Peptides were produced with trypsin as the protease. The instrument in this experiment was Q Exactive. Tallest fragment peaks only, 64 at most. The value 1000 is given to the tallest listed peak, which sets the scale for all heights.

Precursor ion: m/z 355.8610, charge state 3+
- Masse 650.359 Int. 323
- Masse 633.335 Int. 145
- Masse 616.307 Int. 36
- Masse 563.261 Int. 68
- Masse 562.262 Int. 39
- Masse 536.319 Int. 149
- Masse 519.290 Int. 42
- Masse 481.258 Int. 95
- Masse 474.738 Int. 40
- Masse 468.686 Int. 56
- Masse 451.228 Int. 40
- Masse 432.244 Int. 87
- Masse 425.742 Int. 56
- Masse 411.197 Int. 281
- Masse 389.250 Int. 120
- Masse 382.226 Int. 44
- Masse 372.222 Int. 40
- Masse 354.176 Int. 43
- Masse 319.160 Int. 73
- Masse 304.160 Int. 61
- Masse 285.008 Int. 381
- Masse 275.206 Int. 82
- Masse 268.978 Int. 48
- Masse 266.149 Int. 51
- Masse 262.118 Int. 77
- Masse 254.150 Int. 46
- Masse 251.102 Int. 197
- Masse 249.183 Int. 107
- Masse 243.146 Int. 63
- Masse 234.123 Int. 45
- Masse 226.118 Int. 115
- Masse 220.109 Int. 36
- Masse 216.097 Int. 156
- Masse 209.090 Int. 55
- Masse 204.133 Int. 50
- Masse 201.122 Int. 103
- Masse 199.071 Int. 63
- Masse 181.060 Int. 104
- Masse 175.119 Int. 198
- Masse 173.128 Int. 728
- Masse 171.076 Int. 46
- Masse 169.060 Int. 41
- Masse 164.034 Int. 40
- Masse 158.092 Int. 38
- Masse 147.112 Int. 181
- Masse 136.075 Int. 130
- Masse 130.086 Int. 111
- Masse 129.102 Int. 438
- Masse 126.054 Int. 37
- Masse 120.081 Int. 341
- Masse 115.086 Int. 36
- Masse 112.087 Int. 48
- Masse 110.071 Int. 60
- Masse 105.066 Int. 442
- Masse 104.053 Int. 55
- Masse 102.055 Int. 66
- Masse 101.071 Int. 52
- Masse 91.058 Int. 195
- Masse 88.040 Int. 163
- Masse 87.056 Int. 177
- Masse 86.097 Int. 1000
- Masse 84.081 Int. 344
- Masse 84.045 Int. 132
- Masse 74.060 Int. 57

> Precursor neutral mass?
1064.561 Da, where the mass equals 3 times (m/z − 1.00728).

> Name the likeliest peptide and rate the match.
SQSLNFNKK
Probability correct: 0.99
Could also be: none

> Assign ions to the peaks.
74.060: y1(2+); 84.045: immonium Q-NH3; 84.081: immonium K-NH3; 86.097: immonium L/I; 87.056: immonium N; 101.071: immonium Q; 120.081: immonium F; 129.102: y1-H2O; 130.086: y1-NH3; 147.112: y1; 199.071: b2-NH3; 216.097: b2; 275.206: y2; 372.222: y3-NH3; 382.226: y6(2+); 389.250: y3; 425.742: y7(2+); 451.228: b8-H2O(2+); 481.258: y8-NH3(2+); 519.290: y4-NH3; 536.319: y4; 633.335: y5-NH3; 650.359: y5